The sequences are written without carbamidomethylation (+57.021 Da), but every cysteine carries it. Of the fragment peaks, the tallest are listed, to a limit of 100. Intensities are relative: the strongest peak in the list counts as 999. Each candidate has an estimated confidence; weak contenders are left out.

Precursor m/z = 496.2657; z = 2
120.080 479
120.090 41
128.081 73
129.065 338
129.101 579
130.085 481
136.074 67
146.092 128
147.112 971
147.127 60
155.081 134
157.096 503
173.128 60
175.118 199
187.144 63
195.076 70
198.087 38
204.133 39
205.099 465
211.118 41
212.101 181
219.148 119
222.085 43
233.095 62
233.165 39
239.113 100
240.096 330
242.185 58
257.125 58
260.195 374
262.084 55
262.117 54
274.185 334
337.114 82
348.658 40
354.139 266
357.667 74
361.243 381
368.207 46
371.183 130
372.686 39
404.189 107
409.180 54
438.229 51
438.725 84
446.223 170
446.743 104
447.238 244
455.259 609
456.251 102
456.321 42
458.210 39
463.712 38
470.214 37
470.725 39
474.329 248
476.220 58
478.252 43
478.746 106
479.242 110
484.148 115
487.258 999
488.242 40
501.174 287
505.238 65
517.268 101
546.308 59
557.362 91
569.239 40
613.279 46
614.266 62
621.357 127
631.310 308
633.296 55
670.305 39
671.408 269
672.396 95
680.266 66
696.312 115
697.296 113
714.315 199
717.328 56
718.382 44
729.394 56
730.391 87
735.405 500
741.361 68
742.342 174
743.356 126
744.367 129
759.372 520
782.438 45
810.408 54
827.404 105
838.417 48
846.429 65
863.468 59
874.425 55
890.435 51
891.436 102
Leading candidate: QQNM[Oxidation]LTLK
Certainty: 0.99
Lower-ranked matches: none found
Modifications: oxidation on M4 | Molecular formula: C41H74N12O14S | Calculated monoisotopic mass: 990.5168 Da | Matched intensity: 44% | Cleavages seen: 7 of 7 | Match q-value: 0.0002 | Protein match: Structural maintenance of chromosomes protein 1 (him-1, O01789) | Protein positions: 307-314 | Order not shown by the fragments: none
Assignments: 487.26: precursor-H2O++ | 147.11: y1 | 129.10: y1-H2O | 735.41: y6 | 130.09: y1-NH3 | 361.24: y3 | 260.20: y2 | 240.10: b2-NH3 | 501.17: b4-NH3 | 671.41: y6-CH4SO | 354.14: b3-NH3 | 474.33: y4 | 714.32: b6-H2O | 621.36: y5 | 827.40: b7-H2O | 239.11: b2-H2O | 557.36: y5-CH4SO | 846.43: y7-NH3 | 614.27: b5-NH3 | 863.47: y7 | 476.22: internal-NM[Oxidation]LT | 257.13: b2 | 242.19: y2-H2O | 613.28: b5-H2O | 368.21: y6++ | 718.38: y6-NH3 | 456.32: y4-H2O

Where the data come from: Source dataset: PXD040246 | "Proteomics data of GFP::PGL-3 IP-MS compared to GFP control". The sample under study is from Caenorhabditis elegans. Experimental condition: material: embryos; treatment: heat stress (26 °C); extract: GFP-Trap immunoprecipitation. Protease for the digest: trypsin. Fragment spectra were generated by HCD and measured on Orbitrap Exploris 480.